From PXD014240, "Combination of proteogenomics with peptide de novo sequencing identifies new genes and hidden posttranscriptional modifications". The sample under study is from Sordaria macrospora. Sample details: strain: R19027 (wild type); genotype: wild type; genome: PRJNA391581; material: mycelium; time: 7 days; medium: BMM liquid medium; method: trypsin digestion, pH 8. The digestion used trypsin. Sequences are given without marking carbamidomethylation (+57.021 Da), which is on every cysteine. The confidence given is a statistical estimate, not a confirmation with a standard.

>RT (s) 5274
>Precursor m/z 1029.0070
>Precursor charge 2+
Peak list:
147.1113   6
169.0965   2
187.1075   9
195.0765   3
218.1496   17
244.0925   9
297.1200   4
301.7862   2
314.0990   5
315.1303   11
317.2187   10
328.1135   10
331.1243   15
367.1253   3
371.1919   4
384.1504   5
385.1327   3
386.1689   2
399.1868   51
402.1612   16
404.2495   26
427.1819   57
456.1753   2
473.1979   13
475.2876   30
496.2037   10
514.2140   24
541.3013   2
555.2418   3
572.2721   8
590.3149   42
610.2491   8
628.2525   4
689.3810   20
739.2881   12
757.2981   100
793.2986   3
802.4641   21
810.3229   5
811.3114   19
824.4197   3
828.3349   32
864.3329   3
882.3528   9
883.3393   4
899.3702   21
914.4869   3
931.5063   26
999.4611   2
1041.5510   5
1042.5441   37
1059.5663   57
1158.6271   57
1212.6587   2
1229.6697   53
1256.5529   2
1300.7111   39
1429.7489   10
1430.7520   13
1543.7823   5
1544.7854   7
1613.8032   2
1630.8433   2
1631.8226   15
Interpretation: (pyro)-QTDVSNEAAVQELVDASVAK [99%]
Monoisotopic mass: 2055.9960 Da
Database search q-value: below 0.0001
Protein's organism: Sordaria macrospora
Measured neutral mass: 2055.999 Da
Order taken from the database: Q1-D3
Ions assigned: 147.11 -> y1, 169.10 -> int(VS-H2O), 187.11 -> int(VS), 195.08 -> b2-H2O, 218.15 -> y2, 244.09 -> int(NE), 297.12 -> int(NEA-H2O), 315.13 -> int(NEA), 317.22 -> y3, 328.11 -> b3, 331.12 -> int(SNE), 371.19 -> int(QEL), 386.17 -> int(NEAA), 399.19 -> a4, 402.16 -> int(SNEA), 404.25 -> y4, 427.18 -> b4, 475.29 -> y5, 496.20 -> b5-H2O, 514.21 -> b5, 590.31 -> y6, 610.25 -> b6-H2O, 628.25 -> b6, 689.38 -> y7, 739.29 -> b7-H2O, 757.30 -> b7, 802.46 -> y8, 810.32 -> b8-H2O, 811.31 -> b8-NH3, 828.33 -> b8, 882.35 -> b9-NH3, 899.37 -> b9, 914.49 -> y9-NH3, 931.51 -> y9, 1041.55 -> y10-H2O, 1042.54 -> y10-NH3, 1059.57 -> y10, 1158.63 -> y11, 1229.67 -> y12, 1300.71 -> y13, 1429.75 -> y14, 1430.75 -> y14 13C, 1543.78 -> y15, 1544.79 -> y15 13C, 1613.80 -> y16-NH3